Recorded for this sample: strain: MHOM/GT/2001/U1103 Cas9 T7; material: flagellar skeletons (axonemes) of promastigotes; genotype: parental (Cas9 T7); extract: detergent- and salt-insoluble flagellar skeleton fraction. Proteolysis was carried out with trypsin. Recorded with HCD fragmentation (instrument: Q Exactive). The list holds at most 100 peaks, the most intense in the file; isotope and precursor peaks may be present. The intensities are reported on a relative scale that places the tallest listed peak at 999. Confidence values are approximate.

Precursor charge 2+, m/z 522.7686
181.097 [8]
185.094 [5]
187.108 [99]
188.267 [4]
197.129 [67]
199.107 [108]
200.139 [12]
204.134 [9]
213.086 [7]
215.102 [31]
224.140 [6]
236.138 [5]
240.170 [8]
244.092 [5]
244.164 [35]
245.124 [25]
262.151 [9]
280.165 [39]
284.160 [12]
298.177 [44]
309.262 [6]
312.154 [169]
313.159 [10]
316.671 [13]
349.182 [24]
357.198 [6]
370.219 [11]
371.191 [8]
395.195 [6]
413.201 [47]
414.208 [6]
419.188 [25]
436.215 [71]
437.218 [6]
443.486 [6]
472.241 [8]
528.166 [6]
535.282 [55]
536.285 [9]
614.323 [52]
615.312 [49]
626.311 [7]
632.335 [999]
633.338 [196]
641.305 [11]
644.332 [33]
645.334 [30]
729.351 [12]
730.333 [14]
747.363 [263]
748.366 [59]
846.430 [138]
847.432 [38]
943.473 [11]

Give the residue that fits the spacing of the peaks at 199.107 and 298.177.
The gap amounts to 99.070; the matching residue is valine (V) at residue mass 99.068.

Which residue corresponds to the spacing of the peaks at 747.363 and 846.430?
The peaks are 99.067 apart, matching valine (V) with residue mass 99.068.

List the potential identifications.
- TPVDPVSSSR (firm, 99%)

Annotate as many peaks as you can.
262.151 y2, 349.182 y3, 436.215 y4, 535.282 y5, 632.335 y6, 316.671 y6 2+, 747.363 y7, 846.430 y8, 472.241 y9 2+, 199.107 b2, 298.177 b3, 413.201 b4, 245.124 y2-NH3, 419.188 y4-NH3, 614.323 y6-H2O, 615.312 y6-NH3, 729.351 y7-H2O, 730.333 y7-NH3, 181.097 b2-H2O, 280.165 b3-H2O, 395.195 b4-H2O, 185.094 int(DP-CO), 187.108 int(VS), 197.129 int(PV), 213.086 int(DP), 215.102 int(VD), 284.160 int(PVS), 312.154 int(PVD), 371.191 int(PVSS), 313.159 int(PVD) M+1, 414.208 b4 M+1, 437.218 y4 M+1, 536.285 y5 M+1, 633.338 y6 M+1, 748.366 y7 M+1, 847.432 y8 M+1

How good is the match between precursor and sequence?
A theoretical m/z of 522.7696 puts the error at -2.0 ppm.

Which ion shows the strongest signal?
The ion y6 accounts for m/z 632.335: the last 6 residues (PVSSSR), charge 1+.